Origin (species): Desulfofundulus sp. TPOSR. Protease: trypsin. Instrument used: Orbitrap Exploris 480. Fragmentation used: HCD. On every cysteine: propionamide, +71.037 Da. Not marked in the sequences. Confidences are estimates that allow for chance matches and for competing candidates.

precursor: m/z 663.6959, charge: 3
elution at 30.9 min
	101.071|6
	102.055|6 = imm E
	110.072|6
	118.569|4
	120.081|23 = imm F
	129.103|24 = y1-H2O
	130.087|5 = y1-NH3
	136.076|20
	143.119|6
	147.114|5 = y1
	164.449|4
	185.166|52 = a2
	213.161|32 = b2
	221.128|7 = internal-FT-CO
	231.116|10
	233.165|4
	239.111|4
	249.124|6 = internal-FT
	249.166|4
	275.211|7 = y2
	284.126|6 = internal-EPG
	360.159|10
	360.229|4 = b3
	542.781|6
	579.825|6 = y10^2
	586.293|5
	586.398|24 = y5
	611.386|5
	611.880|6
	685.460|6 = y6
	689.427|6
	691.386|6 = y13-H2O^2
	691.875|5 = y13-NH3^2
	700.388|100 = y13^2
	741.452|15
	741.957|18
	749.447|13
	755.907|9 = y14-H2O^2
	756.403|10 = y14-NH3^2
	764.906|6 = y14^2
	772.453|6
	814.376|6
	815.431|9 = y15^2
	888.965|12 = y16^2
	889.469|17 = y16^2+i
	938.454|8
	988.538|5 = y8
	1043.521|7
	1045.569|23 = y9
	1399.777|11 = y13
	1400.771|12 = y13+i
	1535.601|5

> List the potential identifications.
1. VLFTEPGSLGCEVPTLKK, 99%

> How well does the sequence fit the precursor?
Expected m/z 663.6957; deviation +0.3 ppm.

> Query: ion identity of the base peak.
The identity of the m/z 700.388 peak is y13^2: the last 13 residues (PGSLGCEVPTLKK), charge 2+.

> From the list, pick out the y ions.
y1, y2, y5, y6, y8, y9, y10, y13, y14, y15 and y16.

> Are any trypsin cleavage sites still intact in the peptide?
Missed after K17; count 1.